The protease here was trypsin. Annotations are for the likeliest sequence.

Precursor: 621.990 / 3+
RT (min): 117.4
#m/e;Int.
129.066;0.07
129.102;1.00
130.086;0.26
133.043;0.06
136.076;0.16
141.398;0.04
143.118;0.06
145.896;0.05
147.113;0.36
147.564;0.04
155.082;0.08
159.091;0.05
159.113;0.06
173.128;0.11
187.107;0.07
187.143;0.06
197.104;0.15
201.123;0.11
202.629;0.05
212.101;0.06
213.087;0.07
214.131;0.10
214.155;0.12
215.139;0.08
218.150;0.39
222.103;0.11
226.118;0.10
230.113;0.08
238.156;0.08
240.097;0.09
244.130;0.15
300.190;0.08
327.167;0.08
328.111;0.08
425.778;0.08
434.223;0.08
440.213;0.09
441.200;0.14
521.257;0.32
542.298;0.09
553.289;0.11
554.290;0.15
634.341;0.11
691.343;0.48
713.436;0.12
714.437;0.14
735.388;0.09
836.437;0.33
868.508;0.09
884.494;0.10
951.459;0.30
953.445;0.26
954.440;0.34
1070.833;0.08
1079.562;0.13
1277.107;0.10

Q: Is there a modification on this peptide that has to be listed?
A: Nope.

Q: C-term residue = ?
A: Residue: lysine (K).

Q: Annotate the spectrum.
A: y1 147.113, y2 218.150, y4 434.223, y5 521.257, y6 634.341, y7 735.388, y8 836.437, y9 951.459, y10 1079.562, y1-H2O 129.102, y1-NH3 130.086, y2-NH3 201.123, b2-H2O 240.097, b3-NH3 328.111, b4-H2O 440.213, b4-NH3 441.200, a2 230.113

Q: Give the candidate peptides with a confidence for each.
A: QESLLVDKDTTLSSEAK [0.99]

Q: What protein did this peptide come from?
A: Ferrous iron transport protein B (B0X41_03925, A0AB36KFR0, Helicobacter pylori), residues 482 to 498; the same sequence is also encoded elsewhere (other genes: 1).

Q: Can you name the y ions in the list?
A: y1, y2, y4, y5, y6, y7, y8, y9 and y10.

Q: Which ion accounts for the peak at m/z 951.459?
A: The signal at m/z 951.459 corresponds to y9, namely the last 9 residues (DTTLSSEAK), charge 1+.

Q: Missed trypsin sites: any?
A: The chain stayed uncut after K8, which makes 1.